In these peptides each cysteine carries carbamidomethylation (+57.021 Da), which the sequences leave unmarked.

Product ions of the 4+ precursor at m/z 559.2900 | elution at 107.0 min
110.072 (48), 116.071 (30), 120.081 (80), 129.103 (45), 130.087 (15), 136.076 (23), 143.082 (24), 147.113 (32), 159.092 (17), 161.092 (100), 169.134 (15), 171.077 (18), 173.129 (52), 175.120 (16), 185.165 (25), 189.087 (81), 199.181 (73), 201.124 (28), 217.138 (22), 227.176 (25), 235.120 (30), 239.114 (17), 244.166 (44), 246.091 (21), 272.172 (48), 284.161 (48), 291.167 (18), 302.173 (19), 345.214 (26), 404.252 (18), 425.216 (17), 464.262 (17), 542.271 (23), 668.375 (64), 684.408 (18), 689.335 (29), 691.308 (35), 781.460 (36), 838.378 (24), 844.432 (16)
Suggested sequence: TSLIMNPHASTNGQLSVHTPK as its M+1 isotope, more likely than not or TSLIMNPHASTN(deam)GQLSVHTPK, less likely
Protein match: Forkhead box protein P1 (FOXP1, Q9H334)
Residues: 267-287
Organism: Homo sapiens
Neutral mass: 2233.131 Da (M+1 peak)
Annotation (best match):
- imm. H, 110.072
- y1-H2O, 129.103
- y1-NH3, 130.087
- y1, 147.113
- a2, 161.092
- b2-H2O, 171.077
- internal SL-CO, 173.129
- b2, 189.087
- internal LI-CO, 199.181
- internal SL, 201.124
- internal LI, 227.176
- internal PH, 235.120
- internal HT, 239.114
- y2, 244.166
- internal MN, 246.091
- b3-H2O, 284.161
- b3, 302.173
- y3, 345.214
- internal SVHT, 425.216
- y4-H2O, 464.262
- y6, 668.375
- y7, 781.460
- y16++, 844.432

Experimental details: organism=Homo sapiens. Experimental condition: strain: HEK293T; material: cells; method: Q Exactive, data-dependent MS/MS. Protease used: trypsin. Fragmentation type: HCD.